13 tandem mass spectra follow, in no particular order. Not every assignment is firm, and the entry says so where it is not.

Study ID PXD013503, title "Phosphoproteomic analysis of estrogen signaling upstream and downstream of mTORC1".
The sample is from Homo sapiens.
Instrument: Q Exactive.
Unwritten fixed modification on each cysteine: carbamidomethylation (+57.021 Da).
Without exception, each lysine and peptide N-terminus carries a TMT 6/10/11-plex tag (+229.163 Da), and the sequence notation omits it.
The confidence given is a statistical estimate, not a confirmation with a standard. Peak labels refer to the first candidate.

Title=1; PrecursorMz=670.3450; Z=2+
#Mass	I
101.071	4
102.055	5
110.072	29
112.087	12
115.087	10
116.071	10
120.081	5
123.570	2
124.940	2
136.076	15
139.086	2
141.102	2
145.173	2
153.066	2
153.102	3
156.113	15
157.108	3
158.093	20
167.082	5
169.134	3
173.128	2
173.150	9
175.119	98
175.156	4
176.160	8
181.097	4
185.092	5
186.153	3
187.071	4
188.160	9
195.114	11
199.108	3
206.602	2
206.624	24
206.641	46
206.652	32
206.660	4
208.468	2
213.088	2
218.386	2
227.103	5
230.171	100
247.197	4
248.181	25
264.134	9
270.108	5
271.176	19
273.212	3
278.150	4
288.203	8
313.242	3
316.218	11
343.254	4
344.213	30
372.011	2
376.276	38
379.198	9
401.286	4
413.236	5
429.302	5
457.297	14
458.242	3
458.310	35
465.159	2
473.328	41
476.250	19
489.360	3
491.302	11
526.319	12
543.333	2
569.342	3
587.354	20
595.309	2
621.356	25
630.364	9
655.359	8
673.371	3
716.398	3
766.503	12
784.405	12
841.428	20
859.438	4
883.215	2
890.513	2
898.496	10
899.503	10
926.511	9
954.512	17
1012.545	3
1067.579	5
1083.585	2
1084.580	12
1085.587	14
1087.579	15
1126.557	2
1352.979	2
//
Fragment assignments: {"tag ion": 230.171, "y1": 175.119, "y4": 458.310, "b1": 344.213, "p-H3PO4(2+)": 621.356, "y5": 587.354, "y1-NH3": 158.093, "b6-H3PO4": 841.428, "y2-NH3": 271.176, "b7-H3PO4": 954.512, "b2": 457.297, "b5-H3PO4": 784.405, "immonium R-NH3": 112.087, "b3-H3PO4": 526.319, "a1": 316.218, "y8-H3PO4 iso1": 899.503, "y8-H3PO4": 898.496, "y2": 288.203, "b4-H3PO4": 655.359, "immonium E": 102.055, "a2": 429.302, "internal EGLL": 413.236, "y3": 401.286, "y6": 716.398, "y5-H2O": 569.342, "y1-H2O": 157.108}
Peptide call: NLS(ph)EEGLLR
How sure: 0.99
Bonds covered: 8 of 8
From protein: General transcription factor 3C polypeptide 1 (GTF3C1, Q12789)
Residues: 665-673

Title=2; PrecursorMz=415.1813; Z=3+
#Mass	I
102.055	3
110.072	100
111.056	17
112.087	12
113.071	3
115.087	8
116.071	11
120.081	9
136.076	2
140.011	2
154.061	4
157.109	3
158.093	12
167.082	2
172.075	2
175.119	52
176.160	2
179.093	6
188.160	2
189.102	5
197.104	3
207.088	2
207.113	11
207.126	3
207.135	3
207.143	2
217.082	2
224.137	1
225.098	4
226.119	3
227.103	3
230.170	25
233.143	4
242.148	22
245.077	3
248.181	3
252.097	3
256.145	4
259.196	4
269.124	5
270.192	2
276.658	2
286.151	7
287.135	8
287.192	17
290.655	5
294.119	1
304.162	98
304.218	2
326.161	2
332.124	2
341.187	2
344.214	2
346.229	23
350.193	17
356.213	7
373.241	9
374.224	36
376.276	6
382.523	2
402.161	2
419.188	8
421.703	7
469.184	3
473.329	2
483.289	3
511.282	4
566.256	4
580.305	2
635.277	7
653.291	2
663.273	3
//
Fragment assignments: {"immonium H": 110.072, "y2": 304.162, "y1": 175.119, "b2": 374.224, "tag ion": 230.170, "a2": 346.229, "b1": 287.192, "y1-NH3": 158.093, "immonium R-NH3": 112.087, "immonium F": 120.081, "y2-NH3": 287.135, "y3": 419.188, "b2-H2O": 356.213, "y2-H2O": 286.151, "y5-H3PO4": 635.277, "b6-H3PO4(2+)": 421.703, "b4-H3PO4(2+)": 290.655, "internal SH": 225.098, "a1": 259.196, "b3(2+)": 256.145, "b3": 511.282, "y4": 566.256, "a3": 483.289, "internal DE": 245.077, "immonium E": 102.055, "internal SH-CO": 197.104, "y1-H2O": 157.109, "b4-H3PO4": 580.305, "p-H3PO4(3+)": 382.523, "internal SH-H2O": 207.088, "y3-NH3": 402.161, "internal DE-CO": 217.082}
Peptide call: GSHS(ph)FDER
How sure: 0.99
Bonds covered: 7 of 7
From protein: Transcription factor HIVEP2 (HIVEP2, P31629)
Residues: 562-569

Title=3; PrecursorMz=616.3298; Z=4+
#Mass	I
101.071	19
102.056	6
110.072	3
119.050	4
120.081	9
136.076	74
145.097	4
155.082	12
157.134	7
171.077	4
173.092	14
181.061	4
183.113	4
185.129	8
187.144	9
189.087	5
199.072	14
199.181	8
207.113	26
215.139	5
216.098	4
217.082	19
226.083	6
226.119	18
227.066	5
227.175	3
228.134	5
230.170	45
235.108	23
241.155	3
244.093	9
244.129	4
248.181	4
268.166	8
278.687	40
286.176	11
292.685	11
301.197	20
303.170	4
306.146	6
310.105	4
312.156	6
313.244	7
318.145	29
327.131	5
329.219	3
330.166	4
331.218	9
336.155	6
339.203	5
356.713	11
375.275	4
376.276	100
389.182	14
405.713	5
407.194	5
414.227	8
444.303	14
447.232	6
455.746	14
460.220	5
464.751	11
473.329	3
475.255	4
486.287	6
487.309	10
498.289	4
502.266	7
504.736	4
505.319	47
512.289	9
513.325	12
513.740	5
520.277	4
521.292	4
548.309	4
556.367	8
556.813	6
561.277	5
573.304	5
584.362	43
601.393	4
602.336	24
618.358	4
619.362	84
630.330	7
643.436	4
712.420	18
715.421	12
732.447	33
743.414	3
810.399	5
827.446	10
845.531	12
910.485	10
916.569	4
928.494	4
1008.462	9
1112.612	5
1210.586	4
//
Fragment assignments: -
Peptide call: unassigned

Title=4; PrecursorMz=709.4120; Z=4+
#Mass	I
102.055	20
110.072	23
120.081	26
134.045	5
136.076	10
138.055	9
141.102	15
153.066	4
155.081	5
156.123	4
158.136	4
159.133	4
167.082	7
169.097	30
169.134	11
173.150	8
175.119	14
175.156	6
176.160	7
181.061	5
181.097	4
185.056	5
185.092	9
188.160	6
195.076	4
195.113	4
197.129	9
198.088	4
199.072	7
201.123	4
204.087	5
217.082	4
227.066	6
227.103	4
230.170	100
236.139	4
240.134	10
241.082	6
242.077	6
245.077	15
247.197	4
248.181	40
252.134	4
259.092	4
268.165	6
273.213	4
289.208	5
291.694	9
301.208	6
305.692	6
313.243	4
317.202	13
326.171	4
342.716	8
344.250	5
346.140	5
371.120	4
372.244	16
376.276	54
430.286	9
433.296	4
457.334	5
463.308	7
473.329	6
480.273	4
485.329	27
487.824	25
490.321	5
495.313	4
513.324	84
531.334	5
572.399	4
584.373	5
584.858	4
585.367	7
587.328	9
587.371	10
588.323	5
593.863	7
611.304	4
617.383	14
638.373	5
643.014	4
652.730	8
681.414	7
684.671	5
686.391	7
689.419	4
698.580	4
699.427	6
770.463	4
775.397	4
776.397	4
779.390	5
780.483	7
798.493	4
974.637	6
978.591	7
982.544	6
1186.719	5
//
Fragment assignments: {"tag ion": 230.170, "b3-H3PO4": 513.324, "y1": 376.276, "y5(2+)": 487.824, "immonium E": 102.055, "y4": 617.383, "b1": 317.202, "b2": 430.286, "y12(3+)": 652.730, "y7(2+)": 593.863, "b5-H3PO4": 681.414, "b6-H3PO4": 780.483, "y12(2+)": 978.591, "y7-H2O(2+) iso1": 585.367, "internal PAV": 268.165, "y5": 974.637, "b5": 779.390, "p-H3PO4(4+)": 684.671, "a1": 289.208, "y7": 1186.719, "b3": 611.304, "internal PVESK": 770.463, "internal PVE": 326.171, "y2": 433.296, "y7-H2O(2+)": 584.858}
Peptide call: SLT(ph)PAVPVESKPDKPSGK as its M+1 isotope
How sure: 0.98
Bonds covered: 10 of 17
From protein: Calpastatin (CAST, P20810)
Residues: 133-150

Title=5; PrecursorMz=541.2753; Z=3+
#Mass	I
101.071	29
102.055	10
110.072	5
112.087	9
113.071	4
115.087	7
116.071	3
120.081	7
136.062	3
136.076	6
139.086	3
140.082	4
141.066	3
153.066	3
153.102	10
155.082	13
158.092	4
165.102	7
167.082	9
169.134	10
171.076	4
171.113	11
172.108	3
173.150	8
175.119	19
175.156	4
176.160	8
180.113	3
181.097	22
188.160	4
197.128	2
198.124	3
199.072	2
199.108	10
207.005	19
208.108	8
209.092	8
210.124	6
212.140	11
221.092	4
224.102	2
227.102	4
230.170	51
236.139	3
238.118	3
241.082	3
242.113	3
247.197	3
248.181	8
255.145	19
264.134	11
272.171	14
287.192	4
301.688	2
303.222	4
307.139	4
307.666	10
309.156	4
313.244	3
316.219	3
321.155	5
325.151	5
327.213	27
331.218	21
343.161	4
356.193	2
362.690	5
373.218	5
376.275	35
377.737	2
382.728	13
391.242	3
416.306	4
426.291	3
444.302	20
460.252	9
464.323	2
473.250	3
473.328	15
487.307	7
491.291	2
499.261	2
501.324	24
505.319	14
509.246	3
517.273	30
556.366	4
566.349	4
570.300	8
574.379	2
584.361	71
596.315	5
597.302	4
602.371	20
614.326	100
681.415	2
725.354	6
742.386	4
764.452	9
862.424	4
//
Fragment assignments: {"y6": 614.326, "b4-H2O": 584.361, "tag ion": 230.170, "y5": 517.273, "immonium Q": 101.071, "b3": 501.324, "internal TP-H2O": 181.097, "b1": 331.218, "b4": 602.371, "b2": 444.302, "y2-NH3": 255.145, "y1": 175.119, "a3": 473.328, "y2": 272.171, "internal PG": 155.082, "internal LG": 171.113, "internal TP": 199.108, "y6(2+)": 307.666, "immonium R-NH3": 112.087, "y4": 460.252, "y7-NH3": 725.354, "y3": 373.218, "y6-H2O": 596.315, "y7-H2O(2+)": 362.690, "b6-H2O": 862.424, "a1": 303.222, "y1-NH3": 158.092, "a2": 416.306, "y6-NH3": 597.302, "y7": 742.386, "internal PGST": 343.161, "b2-H2O": 426.291, "internal PGS": 242.113, "y3-NH3": 356.193, "a4": 574.379, "internal PGS-H2O": 224.102, "y5-H2O": 499.261, "b5-H2O": 681.415}
Peptide call: TLGTPT(ph)QPGSTPR
How sure: 0.75
Other possibilities: TLGT(ph)PTQPGSTPR [0.25]
From protein: Nucleoporin NUP35 (NUP35, Q8NFH5)
Residues: 270-282

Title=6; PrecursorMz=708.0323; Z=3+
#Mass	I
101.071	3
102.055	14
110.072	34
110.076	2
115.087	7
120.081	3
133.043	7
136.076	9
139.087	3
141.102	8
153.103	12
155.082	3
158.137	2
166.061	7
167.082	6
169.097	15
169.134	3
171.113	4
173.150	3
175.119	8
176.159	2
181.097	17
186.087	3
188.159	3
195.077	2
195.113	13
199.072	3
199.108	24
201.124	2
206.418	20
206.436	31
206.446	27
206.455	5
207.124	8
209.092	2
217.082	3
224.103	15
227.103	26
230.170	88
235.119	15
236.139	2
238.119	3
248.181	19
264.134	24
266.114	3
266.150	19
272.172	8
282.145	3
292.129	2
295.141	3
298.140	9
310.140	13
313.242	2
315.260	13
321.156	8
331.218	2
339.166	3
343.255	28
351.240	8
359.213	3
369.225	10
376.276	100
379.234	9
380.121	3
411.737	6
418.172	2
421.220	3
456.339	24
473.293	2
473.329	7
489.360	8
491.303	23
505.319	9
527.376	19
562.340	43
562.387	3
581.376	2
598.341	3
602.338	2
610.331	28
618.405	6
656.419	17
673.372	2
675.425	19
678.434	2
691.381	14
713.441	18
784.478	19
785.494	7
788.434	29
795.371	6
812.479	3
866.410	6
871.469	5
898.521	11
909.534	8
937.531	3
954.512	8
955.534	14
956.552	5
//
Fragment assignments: {"y1": 376.276, "tag ion": 230.170, "y3": 562.340, "y5": 788.434, "b1": 343.255, "b2": 456.339, "y2": 491.303, "b3": 527.376, "b6": 784.478, "b5": 713.441, "b4": 656.419, "b8": 955.534, "immonium E": 102.055, "y4": 691.381, "a1": 315.260, "b7": 898.521, "internal PEA": 298.140, "b6 iso1": 785.494, "b8 iso1": 956.552, "y6-H3PO4": 871.469, "b8-H2O": 937.531, "internal PTT(ph)": 380.121, "y4-H2O": 673.372, "y2-H2O": 473.293}
Peptide call: IIAEGANGPTT(ph)PEADK
How sure: 0.90
Other possibilities: IIAEGANGPT(ph)TPEADK [0.05]
Bonds covered: 13 of 15

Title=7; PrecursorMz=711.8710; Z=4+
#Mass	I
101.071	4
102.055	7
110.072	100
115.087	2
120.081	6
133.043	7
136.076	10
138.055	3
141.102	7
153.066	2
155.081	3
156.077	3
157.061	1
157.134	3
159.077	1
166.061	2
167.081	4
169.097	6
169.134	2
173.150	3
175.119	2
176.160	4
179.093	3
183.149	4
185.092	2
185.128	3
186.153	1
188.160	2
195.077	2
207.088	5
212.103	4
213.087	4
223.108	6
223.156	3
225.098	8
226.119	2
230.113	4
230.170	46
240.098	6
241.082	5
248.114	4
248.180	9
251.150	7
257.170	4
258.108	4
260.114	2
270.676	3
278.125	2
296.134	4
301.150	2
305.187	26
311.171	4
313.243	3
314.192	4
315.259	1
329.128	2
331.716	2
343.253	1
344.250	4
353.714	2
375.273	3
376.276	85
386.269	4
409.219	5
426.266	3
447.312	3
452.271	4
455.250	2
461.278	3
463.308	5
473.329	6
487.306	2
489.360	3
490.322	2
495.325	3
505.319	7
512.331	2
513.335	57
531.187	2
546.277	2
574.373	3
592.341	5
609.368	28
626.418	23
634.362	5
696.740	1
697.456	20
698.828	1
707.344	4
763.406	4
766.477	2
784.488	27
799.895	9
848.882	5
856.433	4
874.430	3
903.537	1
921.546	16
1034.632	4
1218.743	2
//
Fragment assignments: -
Peptide call: no reliable match

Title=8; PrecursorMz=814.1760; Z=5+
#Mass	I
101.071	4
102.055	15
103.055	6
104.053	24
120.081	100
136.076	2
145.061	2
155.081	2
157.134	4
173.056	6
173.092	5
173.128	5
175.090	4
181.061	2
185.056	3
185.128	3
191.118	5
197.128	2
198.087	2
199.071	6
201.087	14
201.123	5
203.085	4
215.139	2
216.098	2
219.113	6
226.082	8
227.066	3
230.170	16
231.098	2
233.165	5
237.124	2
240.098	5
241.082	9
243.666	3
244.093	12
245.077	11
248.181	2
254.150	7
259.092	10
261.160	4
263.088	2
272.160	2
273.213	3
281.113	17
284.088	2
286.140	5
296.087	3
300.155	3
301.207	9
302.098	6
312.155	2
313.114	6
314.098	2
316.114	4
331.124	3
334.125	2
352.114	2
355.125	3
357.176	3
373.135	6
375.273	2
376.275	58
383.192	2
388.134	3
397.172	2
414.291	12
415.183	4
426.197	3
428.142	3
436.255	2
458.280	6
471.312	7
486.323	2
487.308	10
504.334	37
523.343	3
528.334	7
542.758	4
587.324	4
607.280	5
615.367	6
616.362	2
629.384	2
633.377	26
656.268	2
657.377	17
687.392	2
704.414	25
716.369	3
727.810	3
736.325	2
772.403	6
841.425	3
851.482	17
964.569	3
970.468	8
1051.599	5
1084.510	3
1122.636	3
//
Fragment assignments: -
Peptide call: no reliable match

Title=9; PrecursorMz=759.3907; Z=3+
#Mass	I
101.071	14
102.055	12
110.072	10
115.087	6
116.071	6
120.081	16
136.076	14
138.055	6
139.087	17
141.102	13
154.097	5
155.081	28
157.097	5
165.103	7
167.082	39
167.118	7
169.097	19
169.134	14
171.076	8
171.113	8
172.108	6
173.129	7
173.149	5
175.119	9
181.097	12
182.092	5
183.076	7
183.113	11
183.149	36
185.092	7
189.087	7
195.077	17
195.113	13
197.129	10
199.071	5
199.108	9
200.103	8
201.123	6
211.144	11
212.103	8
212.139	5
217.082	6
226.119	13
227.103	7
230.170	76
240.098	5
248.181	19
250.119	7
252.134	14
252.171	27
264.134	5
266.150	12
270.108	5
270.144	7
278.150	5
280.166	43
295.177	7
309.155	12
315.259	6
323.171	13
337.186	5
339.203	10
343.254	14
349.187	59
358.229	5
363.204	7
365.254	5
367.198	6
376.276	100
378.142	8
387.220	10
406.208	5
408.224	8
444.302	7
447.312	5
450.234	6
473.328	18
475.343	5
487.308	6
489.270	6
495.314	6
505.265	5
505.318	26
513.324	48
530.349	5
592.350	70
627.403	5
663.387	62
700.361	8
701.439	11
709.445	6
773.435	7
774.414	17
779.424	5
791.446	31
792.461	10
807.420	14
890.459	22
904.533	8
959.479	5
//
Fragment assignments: {"y1": 376.276, "tag ion": 230.170, "y3": 592.350, "y4": 663.387, "b3-H3PO4": 513.324, "y5": 791.446, "y2": 505.318, "b6-H2O": 890.459, "y5-NH3": 774.414, "immonium Q": 101.071, "b1": 343.254, "b5": 807.420, "immonium E": 102.055, "internal PIQ": 339.203, "y5-H2O(2+)": 387.220, "y5 iso1": 792.461, "y6": 904.533, "internal IS(ph)P": 378.142, "y5-H2O": 773.435, "b2": 444.302, "b5-H3PO4": 709.445, "y2-H2O": 487.308, "a1": 315.259, "a5": 779.424}
Peptide call: LTS(ph)PVTSIS(ph)PIQASEK
How sure: 0.45
Other possibilities: LTS(ph)PVT(ph)SISPIQASEK [0.30]; LTS(ph)PVTS(ph)ISPIQASEK [0.20]
From protein: BRCA2-interacting transcriptional repressor EMSY (EMSY, Q7Z589)
Residues: 1128-1143

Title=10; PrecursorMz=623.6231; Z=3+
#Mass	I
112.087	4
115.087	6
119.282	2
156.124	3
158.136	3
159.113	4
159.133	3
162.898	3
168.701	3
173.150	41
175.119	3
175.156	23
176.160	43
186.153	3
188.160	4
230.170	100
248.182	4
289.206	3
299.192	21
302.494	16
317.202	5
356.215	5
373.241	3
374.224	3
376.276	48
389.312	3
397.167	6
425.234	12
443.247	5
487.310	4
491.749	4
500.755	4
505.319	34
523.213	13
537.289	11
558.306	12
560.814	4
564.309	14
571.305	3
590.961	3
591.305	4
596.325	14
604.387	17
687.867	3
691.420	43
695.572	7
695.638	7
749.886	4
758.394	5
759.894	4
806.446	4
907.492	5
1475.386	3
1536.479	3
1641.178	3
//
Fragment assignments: {"tag ion": 230.170, "y1": 376.276, "y4": 691.420, "y2": 505.319, "y3": 604.387, "b3-H3PO4": 523.213, "b1": 397.167, "y6": 907.492, "b2-H3PO4": 356.215, "immonium R-NH3": 112.087, "p-H3PO4(3+) iso1": 591.305, "y2-H2O": 487.310, "y5": 806.446, "y8(2+)": 560.814, "p-H3PO4(3+)": 590.961, "y11-H3PO4(2+)": 687.867}
Peptide call: S(ph)GS(ph)QGRTDSVEK
How sure: 0.85
Other possibilities: S(ph)GSQGRT(ph)DSVEK [0.05]
Bonds covered: 8 of 11
From protein: Pre-mRNA-splicing factor 38B (PRPF38B, Q5VTL8)
Residues: 473-484

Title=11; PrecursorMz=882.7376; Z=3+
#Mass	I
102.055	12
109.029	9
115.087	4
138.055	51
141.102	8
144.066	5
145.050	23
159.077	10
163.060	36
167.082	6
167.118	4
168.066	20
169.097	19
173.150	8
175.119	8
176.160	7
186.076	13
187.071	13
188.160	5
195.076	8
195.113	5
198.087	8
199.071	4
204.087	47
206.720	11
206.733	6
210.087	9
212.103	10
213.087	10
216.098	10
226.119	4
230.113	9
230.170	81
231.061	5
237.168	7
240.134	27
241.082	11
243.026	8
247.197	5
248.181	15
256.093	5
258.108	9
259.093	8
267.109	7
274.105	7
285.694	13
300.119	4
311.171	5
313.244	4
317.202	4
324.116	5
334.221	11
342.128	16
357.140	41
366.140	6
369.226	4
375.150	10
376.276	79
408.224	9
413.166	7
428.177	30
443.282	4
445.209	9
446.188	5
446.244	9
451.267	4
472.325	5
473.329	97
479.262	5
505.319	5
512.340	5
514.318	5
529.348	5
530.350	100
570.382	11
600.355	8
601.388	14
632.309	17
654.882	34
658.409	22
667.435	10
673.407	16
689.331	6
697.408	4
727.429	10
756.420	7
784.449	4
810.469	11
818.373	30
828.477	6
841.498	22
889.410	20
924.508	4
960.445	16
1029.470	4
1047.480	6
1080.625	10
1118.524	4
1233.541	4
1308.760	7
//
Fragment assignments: -
Peptide call: unidentified

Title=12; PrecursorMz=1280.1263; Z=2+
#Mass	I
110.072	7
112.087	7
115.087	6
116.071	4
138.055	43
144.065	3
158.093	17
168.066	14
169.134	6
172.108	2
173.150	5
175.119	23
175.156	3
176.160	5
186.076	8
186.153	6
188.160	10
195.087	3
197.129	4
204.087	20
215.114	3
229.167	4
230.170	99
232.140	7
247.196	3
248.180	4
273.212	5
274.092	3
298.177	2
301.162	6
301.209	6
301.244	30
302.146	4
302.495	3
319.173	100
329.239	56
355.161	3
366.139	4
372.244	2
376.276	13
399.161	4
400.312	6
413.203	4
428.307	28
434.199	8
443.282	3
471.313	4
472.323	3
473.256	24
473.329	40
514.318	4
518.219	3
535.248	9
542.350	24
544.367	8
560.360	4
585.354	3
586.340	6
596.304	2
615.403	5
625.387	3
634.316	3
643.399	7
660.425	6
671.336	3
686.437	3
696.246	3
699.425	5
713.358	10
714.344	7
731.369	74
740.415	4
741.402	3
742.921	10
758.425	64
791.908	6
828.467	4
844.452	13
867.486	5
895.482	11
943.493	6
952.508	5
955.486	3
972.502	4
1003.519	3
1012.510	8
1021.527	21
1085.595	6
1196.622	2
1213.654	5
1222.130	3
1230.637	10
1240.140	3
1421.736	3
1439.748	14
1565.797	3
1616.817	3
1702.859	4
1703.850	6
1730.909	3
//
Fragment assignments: {"y3": 319.173, "tag ion": 230.170, "y7": 731.369, "b5": 758.425, "b1": 329.239, "a1": 301.244, "b2": 428.307, "b3": 542.350, "y1": 175.119, "b8-H3PO4": 1021.527, "y1-NH3": 158.093, "y13": 1439.748, "y8": 844.452, "b6": 895.482, "y7-H2O": 713.358, "p-H3PO4(2+)": 1230.637, "y5": 535.248, "b16(2+)": 1012.510, "y4": 434.199, "immonium H": 110.072, "y2": 232.140, "immonium R-NH3": 112.087, "b4": 643.399, "y7-NH3": 714.344, "y16-H3PO4 iso1": 1703.850, "y3-H2O": 301.162, "a2": 400.312, "internal PV-CO": 169.134, "y10": 1085.595, "a6": 867.486, "b7": 952.508, "y11": 1213.654, "a4": 615.403, "internal PVTD": 413.203, "b5-H2O": 740.415, "y16-H3PO4": 1702.859, "y3-NH3": 302.146, "internal PV": 197.129, "y9": 972.502, "internal PEQ": 355.161, "y15-H3PO4": 1565.797, "y2-NH3": 215.114, "b13-H3PO4": 1616.817, "y5-NH3": 518.219, "y6": 634.316, "y13-H2O": 1421.736, "y9-NH3": 955.486, "b5-NH3": 741.402, "internal HG": 195.087, "b4-H2O": 625.387, "y11-NH3": 1196.622, "internal PEQLQ": 596.304, "internal PVT": 298.177}
Peptide call: VVNTDHGS(ph)PEQLQIPVTDSGR as its M+1 isotope
How sure: 0.99
Bonds covered: 19 of 20
From protein: Splicing regulator SDE2 (SDE2, Q6IQ49)
Residues: 271-291

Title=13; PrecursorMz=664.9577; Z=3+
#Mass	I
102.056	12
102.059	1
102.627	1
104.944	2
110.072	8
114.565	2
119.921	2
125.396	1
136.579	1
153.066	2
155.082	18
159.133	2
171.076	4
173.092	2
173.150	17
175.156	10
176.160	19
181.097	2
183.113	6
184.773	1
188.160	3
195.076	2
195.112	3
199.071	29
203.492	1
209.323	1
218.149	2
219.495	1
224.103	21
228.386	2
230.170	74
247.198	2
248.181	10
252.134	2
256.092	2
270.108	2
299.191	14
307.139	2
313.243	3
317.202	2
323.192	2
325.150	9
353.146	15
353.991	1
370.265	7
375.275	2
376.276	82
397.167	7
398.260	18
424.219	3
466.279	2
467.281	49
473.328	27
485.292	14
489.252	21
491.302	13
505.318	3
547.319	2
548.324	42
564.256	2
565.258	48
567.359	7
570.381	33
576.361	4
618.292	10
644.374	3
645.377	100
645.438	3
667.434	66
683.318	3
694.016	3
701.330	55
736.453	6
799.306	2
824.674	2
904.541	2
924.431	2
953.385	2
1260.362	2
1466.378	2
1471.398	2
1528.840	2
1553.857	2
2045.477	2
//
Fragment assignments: {"y4": 645.377, "y1": 376.276, "tag ion": 230.170, "b5-H3PO4": 701.330, "y3": 548.324, "b3": 489.252, "y2": 491.302, "immonium E": 102.056, "b4": 618.292, "b5": 799.306, "b1": 317.202, "internal PGD": 270.108, "b7": 953.385, "y4(2+)": 323.192}
Peptide call: SGDET(ph)PGS(ph)EVPGDK
How sure: 0.99
Bonds covered: 9 of 13
From protein: Heterogeneous nuclear ribonucleoprotein U-like protein 2 (HNRNPUL2, Q1KMD3)
Residues: 161-174